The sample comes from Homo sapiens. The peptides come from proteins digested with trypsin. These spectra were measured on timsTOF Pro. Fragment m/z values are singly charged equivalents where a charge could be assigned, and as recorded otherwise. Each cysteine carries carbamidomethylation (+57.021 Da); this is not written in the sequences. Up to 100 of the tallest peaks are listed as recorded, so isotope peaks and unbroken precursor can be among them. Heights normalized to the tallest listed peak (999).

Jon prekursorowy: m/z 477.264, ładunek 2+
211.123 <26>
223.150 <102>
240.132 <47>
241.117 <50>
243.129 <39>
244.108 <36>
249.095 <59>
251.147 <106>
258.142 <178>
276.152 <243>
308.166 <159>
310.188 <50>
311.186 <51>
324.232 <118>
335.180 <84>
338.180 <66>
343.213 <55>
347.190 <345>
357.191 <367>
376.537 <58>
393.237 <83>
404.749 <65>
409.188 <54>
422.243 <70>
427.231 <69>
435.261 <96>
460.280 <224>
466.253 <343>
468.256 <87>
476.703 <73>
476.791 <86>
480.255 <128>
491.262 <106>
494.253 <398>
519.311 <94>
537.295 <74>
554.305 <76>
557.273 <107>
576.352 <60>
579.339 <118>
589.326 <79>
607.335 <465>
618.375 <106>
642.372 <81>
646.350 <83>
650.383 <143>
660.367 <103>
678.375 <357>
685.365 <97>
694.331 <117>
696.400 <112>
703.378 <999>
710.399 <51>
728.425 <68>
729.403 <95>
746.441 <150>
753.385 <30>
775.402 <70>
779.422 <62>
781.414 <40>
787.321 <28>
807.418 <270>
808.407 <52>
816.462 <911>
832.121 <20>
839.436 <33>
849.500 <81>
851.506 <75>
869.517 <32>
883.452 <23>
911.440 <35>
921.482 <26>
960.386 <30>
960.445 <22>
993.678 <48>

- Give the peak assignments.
  703.378 y6, 816.462 y7, 607.335 b5, 494.253 b4, 357.191 int. LGW, 678.375 b6, 347.190 y3, 466.253 a4, 807.418 b7, 276.152 y2, 460.280 y4, 258.142 y2-H2O, 308.166 b3, 579.339 a5, 251.147 b2, 660.367 b6-H2O, 685.365 y6-H2O, 468.256 parent-H2O^2+, 646.350 y5, 589.326 b5-H2O, 779.422 a7, 244.108 int. GW

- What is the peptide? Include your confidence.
  HLGWLAEK 99%

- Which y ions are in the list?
  y2, y3, y4, y5, y6 and y7.

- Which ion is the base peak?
  The ion y6 accounts for m/z 703.378: the last 6 residues (GWLAEK), charge 1+.

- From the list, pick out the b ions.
  b2, b3, b4, b5, b6 and b7.

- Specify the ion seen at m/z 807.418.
  What appears at m/z 807.418 is b7, namely the first 7 residues (HLGWLAE), charge 1+.